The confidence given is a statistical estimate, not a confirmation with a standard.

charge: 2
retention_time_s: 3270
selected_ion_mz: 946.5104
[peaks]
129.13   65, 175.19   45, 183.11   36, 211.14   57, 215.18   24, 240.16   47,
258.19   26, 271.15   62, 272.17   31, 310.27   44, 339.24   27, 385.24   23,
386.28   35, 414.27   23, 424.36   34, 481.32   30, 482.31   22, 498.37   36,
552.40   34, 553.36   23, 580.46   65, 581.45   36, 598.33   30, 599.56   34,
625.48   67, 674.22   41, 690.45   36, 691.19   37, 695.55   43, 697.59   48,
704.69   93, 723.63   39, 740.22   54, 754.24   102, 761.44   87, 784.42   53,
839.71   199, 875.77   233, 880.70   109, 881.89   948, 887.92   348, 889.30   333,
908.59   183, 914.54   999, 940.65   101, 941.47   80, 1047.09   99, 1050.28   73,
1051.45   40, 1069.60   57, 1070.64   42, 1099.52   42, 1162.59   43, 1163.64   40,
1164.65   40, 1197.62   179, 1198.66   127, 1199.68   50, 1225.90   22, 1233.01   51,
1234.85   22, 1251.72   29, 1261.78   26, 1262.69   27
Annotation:
- y2, 215.18
- y7, 695.55
- b2, 258.19
- b7, 784.42
- b10, 1069.60
- b11, 1197.62
- b13 2+, 704.69
- b14 2+, 754.24
- b16 2+, 839.71
- b17 2+, 889.30
- b2-H2O, 240.16
- b10 isotope, 1070.64
- b11 isotope, 1198.66
Proposed peptide: KEKPDSVDGLQPLVNGVP
Confidence: near certain, 98%
Formula: C83H138N22O28; Mass error: +0.6 ppm; Bond coverage: 8 of 17; Source protein: Fragile X messenger ribonucleoprotein 1 (Fmr1, P35922); Location: 597-614; Species: Mus musculus

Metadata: The sample originates from Mus musculus. Sample conditions: strain: TX1072 female embryonic stem cell line or derived clone; material: embryonic stem cell nuclear extract; extract: anti-FLAG immunoprecipitation, on-bead digest. Proteolysis: trypsin. Acquisition details: instrument Orbitrap Fusion, fragmentation HCD. Fragment tolerance: 0.5 m/z.